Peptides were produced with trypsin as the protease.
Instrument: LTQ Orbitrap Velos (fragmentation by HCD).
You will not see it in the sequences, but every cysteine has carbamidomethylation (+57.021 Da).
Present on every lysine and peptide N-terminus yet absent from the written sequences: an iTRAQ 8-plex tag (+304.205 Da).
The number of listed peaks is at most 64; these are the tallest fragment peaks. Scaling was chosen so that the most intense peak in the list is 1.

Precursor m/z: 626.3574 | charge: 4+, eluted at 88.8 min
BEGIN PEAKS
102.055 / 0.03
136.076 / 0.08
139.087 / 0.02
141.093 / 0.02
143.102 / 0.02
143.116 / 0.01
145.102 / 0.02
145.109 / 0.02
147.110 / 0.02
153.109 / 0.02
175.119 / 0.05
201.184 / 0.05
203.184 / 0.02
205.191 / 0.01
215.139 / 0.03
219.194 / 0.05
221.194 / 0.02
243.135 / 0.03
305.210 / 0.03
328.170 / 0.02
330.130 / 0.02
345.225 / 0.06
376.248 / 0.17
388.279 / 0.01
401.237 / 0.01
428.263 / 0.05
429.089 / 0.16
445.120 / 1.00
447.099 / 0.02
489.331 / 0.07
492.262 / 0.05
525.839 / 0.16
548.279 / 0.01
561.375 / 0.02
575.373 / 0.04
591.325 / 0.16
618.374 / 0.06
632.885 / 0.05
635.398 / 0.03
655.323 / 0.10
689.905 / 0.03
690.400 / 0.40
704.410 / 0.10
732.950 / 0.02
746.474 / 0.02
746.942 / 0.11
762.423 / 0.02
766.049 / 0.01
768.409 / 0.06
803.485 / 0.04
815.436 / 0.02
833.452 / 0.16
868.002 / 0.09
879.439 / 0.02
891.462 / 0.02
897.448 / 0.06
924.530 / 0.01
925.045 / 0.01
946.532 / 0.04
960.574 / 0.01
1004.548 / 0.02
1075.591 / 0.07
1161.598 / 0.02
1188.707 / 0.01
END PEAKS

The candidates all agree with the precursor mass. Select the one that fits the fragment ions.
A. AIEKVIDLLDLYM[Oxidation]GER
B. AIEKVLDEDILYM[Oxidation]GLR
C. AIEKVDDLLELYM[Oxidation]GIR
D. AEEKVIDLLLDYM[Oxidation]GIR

(C)
For the b and y ions, the match counts are 6 for A, 13 for B, 17 for C and 7 for D.

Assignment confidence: 0.99
Peaks accounted for:
102.055,E immonium
136.076,Y immonium
175.119,y(1)
215.139,int. IE-CO
243.135,int. IE
305.210,intact tag
328.170,y(5)(2+)
330.130,int. VDD
345.225,y(3)
376.248,b(1)
428.263,y(4)-CH4SO
489.331,b(2)
492.262,y(4)
525.839,b(4)(2+)
575.373,b(5)(2+)
591.325,y(5)-CH4SO
618.374,b(3)
632.885,b(6)(2+)
655.323,y(5)
690.400,b(7)(2+)
704.410,y(6)-CH4SO
746.942,b(8)(2+)
762.423,int. KVDD
768.409,y(6)
803.485,b(9)(2+)
833.452,y(7)-CH4SO
868.002,b(10)(2+)
879.439,y(7)-H2O
897.448,y(7)
946.532,y(8)-CH4SO